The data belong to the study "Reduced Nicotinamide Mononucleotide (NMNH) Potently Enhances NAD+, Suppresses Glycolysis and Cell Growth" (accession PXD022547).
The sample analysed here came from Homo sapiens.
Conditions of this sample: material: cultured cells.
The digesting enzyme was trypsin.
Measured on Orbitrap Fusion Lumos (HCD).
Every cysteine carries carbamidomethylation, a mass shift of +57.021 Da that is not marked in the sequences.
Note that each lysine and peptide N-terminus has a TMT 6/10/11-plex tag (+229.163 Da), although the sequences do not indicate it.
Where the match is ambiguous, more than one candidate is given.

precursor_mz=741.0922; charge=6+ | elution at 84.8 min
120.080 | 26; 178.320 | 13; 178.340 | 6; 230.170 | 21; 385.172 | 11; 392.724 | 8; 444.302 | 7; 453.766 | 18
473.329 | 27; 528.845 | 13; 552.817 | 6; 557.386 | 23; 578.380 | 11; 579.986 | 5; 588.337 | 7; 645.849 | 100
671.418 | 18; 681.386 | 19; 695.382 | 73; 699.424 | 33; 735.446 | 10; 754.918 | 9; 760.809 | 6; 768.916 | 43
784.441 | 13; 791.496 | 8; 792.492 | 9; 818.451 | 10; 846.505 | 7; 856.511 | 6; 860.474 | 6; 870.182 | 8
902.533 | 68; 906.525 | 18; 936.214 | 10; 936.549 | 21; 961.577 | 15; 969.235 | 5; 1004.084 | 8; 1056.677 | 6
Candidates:
1. TLLPHDPTADVFVTPAEEKPIEIQWVKPEPK | 0.99
Modifications: only the fixed ones
Chemical formula: C196[13C]16H334N42[15N]4O56
Theoretical neutral mass: 4440.5120 Da
Explained intensity: 88%
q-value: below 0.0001
Protein: Ribosome biogenesis protein BRX1 homolog (BRIX1, Q8TDN6)
Taxon: Homo sapiens
Order not fixed by the main ion series: T1-L2, P4-H5, P7-T8, E17-K19, P20-I21, E22-I23, P28-E29, P30-K31
Labelled peaks:
mz,ion
645.849,b10 2+
695.382,b11 2+
902.533,y17 3+
768.916,b12 2+
699.424,y4
473.329,y2
120.080,imm(F)
557.386,b3
230.170,intact tag
936.549,y18 3+ iso1
671.418,y7 2+
906.525,b6
453.766,b6 2+
961.577,y12 2+
784.441,int. PAEEK
528.845,y5 2+
578.380,y6 2+
385.172,int. DPTA
735.446,y8 2+
818.451,b13 2+
936.214,y18 3+
870.182,y16 3+
791.496,b5
846.505,y15 3+
444.302,b2
588.337,b9 2+
856.511,y10 2+
552.817,b8 2+
1056.677,y5
969.235,y19 3+